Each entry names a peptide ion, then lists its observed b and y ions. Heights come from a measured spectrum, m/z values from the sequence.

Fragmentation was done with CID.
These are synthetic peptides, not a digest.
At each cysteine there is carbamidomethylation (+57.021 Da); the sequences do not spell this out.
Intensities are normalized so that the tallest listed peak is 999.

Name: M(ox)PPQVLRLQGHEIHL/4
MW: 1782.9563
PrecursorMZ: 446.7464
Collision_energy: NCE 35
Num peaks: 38
132.102 6 y1
216.787 23 y5^3+
245.095 16 b2
269.161 10 y2
316.175 1 y8^3+
324.677 7 y5^2+
342.148 8 b3
353.188 7 y6^2+
368.209 5 y9^3+
382.245 18 y3
405.903 24 y10^3+
417.217 4 y7^2+
419.734 77 b7^2+
425.233 20 b11^3+
438.926 23 y11^3+
468.247 12 b12^3+
470.207 38 b4
473.759 4 y8^2+
476.276 24 b8^2+
481.612 38 y12^3+
505.942 15 b13^3+
511.287 19 y4
513.963 999 y13^3+
540.305 14 b9^2+
546.314 569 y14^3+
551.628 124 b14^3+
551.809 124 y9^2+
568.816 6 b10^2+
569.275 6 b5
608.352 13 y10^2+
637.345 4 b11^2+
648.346 1 y5
657.886 34 y11^2+
701.867 3 b12^2+
705.368 19 y6
721.915 8 y12^2+
758.409 19 b13^2+
770.441 1 y13^2+

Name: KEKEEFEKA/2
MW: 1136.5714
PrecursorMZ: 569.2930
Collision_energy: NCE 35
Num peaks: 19
218.150 30 y2
258.145 61 b2
312.155 15 y5^2+
347.193 3 y3
376.677 3 y6^2+
386.240 17 b3
396.200 12 b6^2+
460.722 136 b7^2+
494.261 90 y4
505.245 43 y8^2+
524.769 999 b8^2+
623.304 5 y5
644.325 20 b5
752.346 3 y6
791.393 39 b6
880.441 482 y7
920.436 194 b7
1009.484 625 y8
1048.531 15 b8

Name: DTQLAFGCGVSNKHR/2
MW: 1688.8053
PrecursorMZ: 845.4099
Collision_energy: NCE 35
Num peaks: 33
312.178 140 y2
345.140 93 b3
399.222 21 y7^2+
440.273 58 y3
458.225 116 b4
479.238 32 y8^2+
507.749 25 y9^2+
529.262 101 b5
554.316 109 y4
581.283 104 y10^2+
616.801 134 y11^2+
641.348 379 y5
673.343 231 y12^2+
676.330 91 b6
689.825 30 b13^2+
733.352 58 b7
737.373 159 y13^2+
740.416 95 y6
758.354 48 b14^2+
787.896 999 y14^2+
797.438 265 y7
893.382 17 b8
950.404 17 b9
957.468 184 y8
1014.490 827 y9
1049.472 112 b10
1136.504 20 b11
1161.558 743 y10
1232.595 453 y11
1250.547 14 b12
1345.679 108 y12
1378.642 46 b13
1515.701 27 b14

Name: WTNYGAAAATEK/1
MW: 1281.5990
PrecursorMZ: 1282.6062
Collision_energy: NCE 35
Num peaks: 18
377.203 37 y3
402.177 25 b3
448.240 87 y4
519.277 476 y5
565.241 58 b4
590.314 549 y6
622.262 43 b5
661.352 287 y7
693.299 90 b6
718.373 769 y8
764.336 152 b7
835.373 336 b8
881.436 627 y9
906.410 622 b9
995.479 999 y10
1007.458 197 b10
1096.527 172 y11
1136.501 463 b11